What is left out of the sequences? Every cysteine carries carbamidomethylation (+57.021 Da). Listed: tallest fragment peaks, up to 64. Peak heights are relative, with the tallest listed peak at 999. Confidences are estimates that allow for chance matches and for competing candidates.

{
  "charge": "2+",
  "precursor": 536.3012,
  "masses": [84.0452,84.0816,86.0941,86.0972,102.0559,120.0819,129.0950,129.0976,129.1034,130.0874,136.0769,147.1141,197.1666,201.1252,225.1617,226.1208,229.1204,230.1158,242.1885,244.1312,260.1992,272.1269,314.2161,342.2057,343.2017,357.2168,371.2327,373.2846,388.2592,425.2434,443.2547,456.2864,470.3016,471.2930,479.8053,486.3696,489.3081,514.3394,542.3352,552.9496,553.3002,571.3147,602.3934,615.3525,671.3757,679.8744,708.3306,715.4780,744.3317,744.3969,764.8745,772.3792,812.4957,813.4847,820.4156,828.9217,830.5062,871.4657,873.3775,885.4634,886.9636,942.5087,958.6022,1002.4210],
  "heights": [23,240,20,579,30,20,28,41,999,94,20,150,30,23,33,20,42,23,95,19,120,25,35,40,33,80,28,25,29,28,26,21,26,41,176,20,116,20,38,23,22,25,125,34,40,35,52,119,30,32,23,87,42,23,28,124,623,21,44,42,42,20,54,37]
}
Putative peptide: KLEFT[Phospho]ILK (almost certain)
Elemental formula: C48H83N10O15P
Calculated mass: 1070.5777 Da
Mass error: +9.5 ppm
Explained intensity: 47%
Measured neutral mass: 1070.588 Da
Stretches of unproven order: K1-L2, F4-T5
Fragment ions:
147.1141	y1 +K
260.1992	y2 +L
373.2846	y3 +I
242.1885	b2 +KL
371.2327	b3 +E
129.1034	y1-18
130.0874	y1-17
225.1617	b2-17
84.0452	imm E-18
84.0816	imm K-17
86.0972	imm L/I
102.0559	imm E
120.0819	imm F

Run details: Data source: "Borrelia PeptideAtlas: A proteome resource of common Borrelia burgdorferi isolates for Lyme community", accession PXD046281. Species sampled: Borreliella burgdorferi. Cultured spirochetes; membrane proteins enriched by surface biotinylation, total proteome fractionated by high pH reversed-phase chromatography; tryptic digests analysed by LC-MS/MS (Q Exactive and other instruments). Sample details: run type: fraction series; strain: B31-5A4; extract: total proteome, high pH reversed-phase fractionation; fraction: fraction 14.